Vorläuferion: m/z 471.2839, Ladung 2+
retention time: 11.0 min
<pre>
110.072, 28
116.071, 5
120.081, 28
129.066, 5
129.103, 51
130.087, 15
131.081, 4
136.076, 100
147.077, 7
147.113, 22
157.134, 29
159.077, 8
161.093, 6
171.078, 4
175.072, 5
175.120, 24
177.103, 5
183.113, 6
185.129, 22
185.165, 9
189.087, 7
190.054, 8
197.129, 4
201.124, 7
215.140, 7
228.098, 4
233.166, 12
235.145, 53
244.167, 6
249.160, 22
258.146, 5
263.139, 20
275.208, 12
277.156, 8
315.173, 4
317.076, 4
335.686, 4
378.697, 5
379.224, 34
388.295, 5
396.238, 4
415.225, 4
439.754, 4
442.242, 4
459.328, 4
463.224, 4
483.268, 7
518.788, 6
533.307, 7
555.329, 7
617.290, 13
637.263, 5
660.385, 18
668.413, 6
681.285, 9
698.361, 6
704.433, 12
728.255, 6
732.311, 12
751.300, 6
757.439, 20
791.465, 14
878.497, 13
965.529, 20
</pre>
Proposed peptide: LAPPRYPK
ID confidence: probable, 90%
Chemical formula: C45H72N12O10
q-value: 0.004
Protein's organism: Homo sapiens
Explained peaks:
- y1-H2O+, 129.103
- y1-NH3+, 130.087
- Imm-Y, 136.076
- y1+, 147.113
- a2+, 157.134
- b2+, 185.129
- y2+, 244.167
- y6++, 379.224
- y5+, 660.385
- y6+, 757.439

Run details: The biological material was derived from Homo sapiens. The peptides result from digestion with trypsin. Instrument and fragmentation method: Orbitrap Fusion Lumos, HCD.